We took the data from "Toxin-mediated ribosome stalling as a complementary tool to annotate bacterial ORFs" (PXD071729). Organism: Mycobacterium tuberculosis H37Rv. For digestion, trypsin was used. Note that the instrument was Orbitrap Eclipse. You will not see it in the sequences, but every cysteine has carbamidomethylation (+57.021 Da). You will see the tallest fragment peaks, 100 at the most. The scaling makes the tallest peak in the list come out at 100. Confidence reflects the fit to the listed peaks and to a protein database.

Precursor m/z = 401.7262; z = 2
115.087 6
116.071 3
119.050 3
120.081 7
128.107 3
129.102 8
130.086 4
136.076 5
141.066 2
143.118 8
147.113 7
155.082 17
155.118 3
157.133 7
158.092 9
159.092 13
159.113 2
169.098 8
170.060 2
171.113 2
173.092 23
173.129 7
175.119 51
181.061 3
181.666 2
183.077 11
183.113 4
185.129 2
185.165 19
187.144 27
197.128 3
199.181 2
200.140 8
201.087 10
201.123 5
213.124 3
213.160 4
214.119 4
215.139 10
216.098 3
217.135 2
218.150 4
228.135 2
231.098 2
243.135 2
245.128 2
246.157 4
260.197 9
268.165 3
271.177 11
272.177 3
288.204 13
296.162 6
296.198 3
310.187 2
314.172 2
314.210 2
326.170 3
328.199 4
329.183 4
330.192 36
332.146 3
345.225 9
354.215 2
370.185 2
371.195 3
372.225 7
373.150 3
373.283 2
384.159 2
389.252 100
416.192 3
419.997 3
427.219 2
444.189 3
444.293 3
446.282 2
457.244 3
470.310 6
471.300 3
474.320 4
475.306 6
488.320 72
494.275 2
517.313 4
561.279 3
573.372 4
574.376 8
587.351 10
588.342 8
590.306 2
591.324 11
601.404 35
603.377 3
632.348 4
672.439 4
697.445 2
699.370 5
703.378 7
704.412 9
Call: VADAWIK 90%
Mods: none
Monoisotopic mass: 801.4385 Da
Intensity explained: 8%
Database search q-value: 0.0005
Protein: Probable acyl-CoA dehydrogenase FadE31 (fadE31, I6YGH7)
Protein positions: 278-284
Organism: Mycobacterium tuberculosis
Neutral mass: 801.438 Da
Peak annotations: 129.102 y1-H2O; 130.086 y1-NH3; 143.118 a2; 147.113 y1; 159.092 imm. W; 171.113 b2; 260.197 y2; 446.282 y3; 517.313 y4; 703.378 y6
Probably mixed in: EALVTIR, 2+, precursor 401.25. Ions: 175.119 y1; 201.087 b2; 288.204 y2; 314.172 b3; 389.252 y3; 488.320 y4; 601.404 y5; 672.439 y6